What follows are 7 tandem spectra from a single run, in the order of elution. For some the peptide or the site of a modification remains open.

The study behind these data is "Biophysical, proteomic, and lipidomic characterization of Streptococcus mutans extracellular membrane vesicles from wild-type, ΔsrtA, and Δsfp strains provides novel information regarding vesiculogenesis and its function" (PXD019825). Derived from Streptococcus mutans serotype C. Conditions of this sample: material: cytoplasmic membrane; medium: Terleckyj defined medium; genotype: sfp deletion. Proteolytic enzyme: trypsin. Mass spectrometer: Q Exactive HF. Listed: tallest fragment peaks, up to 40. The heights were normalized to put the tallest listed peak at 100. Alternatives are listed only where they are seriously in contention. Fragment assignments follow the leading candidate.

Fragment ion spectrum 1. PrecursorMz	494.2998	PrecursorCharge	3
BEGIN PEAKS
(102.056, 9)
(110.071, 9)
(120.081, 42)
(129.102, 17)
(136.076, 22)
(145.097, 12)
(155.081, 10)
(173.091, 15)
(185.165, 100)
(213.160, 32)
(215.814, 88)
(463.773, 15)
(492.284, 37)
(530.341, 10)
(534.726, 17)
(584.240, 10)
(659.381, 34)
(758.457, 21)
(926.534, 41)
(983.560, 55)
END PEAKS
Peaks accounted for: 530.341 y5 | 659.381 y6 | 758.457 y7 | 926.534 y9 | 463.773 y9++ | 983.560 y10 | 492.284 y10++ | 213.160 b2 | 129.102 y1-H2O | 185.165 a2 | 145.097 int AT-CO | 155.081 int GP | 173.091 int AT | 102.056 imm E
Candidates, best first:
1) IVATLGPAVEIRGGK [0.90]
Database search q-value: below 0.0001
Observed mass: 1479.878 Da
Order not fixed by the main ion series: I1-V2, A3-L5, P7-A8, I11-K15

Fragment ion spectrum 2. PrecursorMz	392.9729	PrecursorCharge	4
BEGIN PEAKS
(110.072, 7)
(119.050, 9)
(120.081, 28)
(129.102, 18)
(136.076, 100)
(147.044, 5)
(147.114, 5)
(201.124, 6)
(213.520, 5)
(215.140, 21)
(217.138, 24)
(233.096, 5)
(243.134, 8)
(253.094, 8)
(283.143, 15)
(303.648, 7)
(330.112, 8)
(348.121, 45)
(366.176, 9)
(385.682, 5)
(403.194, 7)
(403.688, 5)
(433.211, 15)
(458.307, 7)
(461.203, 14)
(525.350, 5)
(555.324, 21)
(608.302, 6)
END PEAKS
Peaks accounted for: 147.114 y1 | 525.350 y4 | 233.096 b2 | 348.121 b3 | 461.203 b4 | 129.102 y1-H2O | 330.112 b3-H2O | 433.211 a4 | 366.176 int IDH | 110.072 imm H
Candidates, best first:
1) MTDIILEIDHLKK [0.90]
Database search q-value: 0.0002
Observed mass: 1567.862 Da
Order not fixed by the main ion series: M1-T2, I5-D9, H10-K12

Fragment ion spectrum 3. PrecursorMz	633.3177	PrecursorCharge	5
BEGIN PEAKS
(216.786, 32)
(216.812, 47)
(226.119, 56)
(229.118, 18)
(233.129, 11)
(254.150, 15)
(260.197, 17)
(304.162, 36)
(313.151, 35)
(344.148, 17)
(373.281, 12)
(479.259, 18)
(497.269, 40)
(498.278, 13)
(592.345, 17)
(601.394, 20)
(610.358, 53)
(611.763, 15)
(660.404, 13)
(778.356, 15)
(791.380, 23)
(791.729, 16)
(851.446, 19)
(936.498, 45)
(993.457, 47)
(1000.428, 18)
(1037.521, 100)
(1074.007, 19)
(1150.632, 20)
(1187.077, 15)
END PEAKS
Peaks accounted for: 260.197 y2 | 373.281 y3 | 601.394 y5 | 936.498 y8 | 1150.632 y10 | 1074.007 y18++ | 791.380 y20+++ | 497.269 b6-H2O | 610.358 b7-H2O | 313.151 int PQS
Candidates, best first:
1) IATAGTLYPQSYHDDHNKLTGYDVEILK [0.90]
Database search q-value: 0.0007
Observed mass: 3161.552 Da
Order not fixed by the main ion series: I1-Y8, P9-Q10, S11-K18, L19-T20, G21-D23, V24-E25, L27-K28

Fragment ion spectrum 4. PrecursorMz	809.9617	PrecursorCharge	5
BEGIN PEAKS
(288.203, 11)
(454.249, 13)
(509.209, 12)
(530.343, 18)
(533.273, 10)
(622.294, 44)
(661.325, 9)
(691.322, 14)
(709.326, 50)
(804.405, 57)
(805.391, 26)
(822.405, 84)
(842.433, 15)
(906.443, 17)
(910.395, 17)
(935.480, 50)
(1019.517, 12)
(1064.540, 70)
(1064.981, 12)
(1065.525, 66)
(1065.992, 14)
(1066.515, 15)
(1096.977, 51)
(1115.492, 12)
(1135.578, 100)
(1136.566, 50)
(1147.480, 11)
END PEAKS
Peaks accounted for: 288.203 y2 | 530.343 y4 | 906.443 y7 | 1019.517 y8 | 910.395 y15++ | 1096.977 y18++ | 509.209 b5 | 622.294 b6 | 709.326 b7 | 822.405 b8 | 935.480 b9 | 1064.540 b10 | 1135.578 b11 | 661.325 b12++ | 1064.981 y18-CH4SO++ | 691.322 b7-H2O | 804.405 b8-H2O | 805.391 b8-NH3
Candidates, best first:
1) AANDHLSILEAWSDNDTPYLHDDGDNM(ox)INM(ox)DNKLR [0.90]
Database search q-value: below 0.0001
Observed mass: 4044.772 Da
Order not fixed by the main ion series: A1-H5, S13-T17, P18-L20, H21-M27, N29-D31, N32-K33, L34-R35

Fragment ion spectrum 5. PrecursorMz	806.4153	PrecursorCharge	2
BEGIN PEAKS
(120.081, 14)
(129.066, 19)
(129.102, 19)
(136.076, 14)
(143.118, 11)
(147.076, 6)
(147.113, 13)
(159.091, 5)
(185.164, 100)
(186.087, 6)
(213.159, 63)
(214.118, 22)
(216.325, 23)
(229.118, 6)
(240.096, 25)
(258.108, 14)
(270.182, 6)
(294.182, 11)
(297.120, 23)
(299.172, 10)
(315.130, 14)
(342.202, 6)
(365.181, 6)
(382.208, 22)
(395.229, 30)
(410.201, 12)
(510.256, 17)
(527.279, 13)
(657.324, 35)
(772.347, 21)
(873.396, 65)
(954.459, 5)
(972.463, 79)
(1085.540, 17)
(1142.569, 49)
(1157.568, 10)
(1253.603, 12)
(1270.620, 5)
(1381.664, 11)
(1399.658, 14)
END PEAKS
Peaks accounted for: 147.113 y1 | 294.182 y2 | 395.229 y3 | 510.256 y4 | 657.324 y5 | 772.347 y6 | 873.396 y7 | 972.463 y8 | 1085.540 y9 | 1142.569 y10 | 1270.620 y11 | 1399.658 y12 | 213.159 b2 | 342.202 b3 | 527.279 b5 | 129.102 y1-H2O | 954.459 y8-H2O | 1253.603 y11-NH3 | 1381.664 y12-H2O | 185.164 a2 | 186.087 int QG | 229.118 int VE | 240.096 int EQ-H2O | 258.108 int EQ | 270.182 int GIV | 297.120 int EQG-H2O | 299.172 int QGI | 315.130 int EQG | 120.081 imm F
Candidates, best first:
1) LVEQGIVTDFDTFK [0.99]
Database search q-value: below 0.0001
Observed mass: 1610.816 Da
Order not fixed by the main ion series: L1-V2

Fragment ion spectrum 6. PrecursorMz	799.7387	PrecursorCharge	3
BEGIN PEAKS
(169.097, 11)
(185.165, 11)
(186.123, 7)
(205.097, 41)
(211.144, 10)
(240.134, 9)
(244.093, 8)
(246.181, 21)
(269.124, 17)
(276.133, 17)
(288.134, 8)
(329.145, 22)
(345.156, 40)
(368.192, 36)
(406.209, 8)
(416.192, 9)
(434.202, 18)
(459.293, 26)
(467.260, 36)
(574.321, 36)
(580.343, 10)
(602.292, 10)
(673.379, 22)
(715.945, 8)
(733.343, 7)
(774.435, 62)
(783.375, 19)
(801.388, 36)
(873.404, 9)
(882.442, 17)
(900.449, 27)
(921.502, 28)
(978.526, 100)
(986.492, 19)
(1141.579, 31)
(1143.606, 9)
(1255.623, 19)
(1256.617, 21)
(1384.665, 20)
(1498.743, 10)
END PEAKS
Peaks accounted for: 246.181 y2 | 459.293 y4 | 574.321 y5 | 673.379 y6 | 774.435 y7 | 921.502 y8 | 978.526 y9 | 1141.579 y10 | 1255.623 y11 | 1384.665 y12 | 205.097 b2 | 276.133 b3 | 434.202 b5 | 602.292 b7 | 801.388 b9 | 900.449 b10 | 1256.617 b13 | 345.156 b4-H2O | 416.192 b5-H2O | 783.375 b9-H2O | 882.442 b10-H2O | 406.209 a5 | 169.097 int AP | 240.134 int APA | 244.093 int EN | 329.145 int VDN | 368.192 int PAAQ | 467.260 int PAAQV | 580.343 int PAAQVI
Candidates, best first:
1) FGASAPAAQVIENYGFTVDNVVK [0.99]
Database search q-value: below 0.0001
Observed mass: 2396.194 Da
Order not fixed by the main ion series: F1-G2, S4-A5, P6-A7, A8-Q9, N20-V21, V22-K23

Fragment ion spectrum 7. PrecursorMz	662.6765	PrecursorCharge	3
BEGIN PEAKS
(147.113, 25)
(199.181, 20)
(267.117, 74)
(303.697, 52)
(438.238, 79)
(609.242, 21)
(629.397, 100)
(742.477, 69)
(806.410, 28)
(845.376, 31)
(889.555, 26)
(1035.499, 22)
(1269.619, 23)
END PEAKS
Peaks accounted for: 147.113 y1 | 629.397 y6 | 742.477 y7 | 889.555 y8 | 267.117 a2
Candidates, best first:
1) MYPNGTFASQFIGLAQIK [0.60]
Observed mass: 1985.008 Da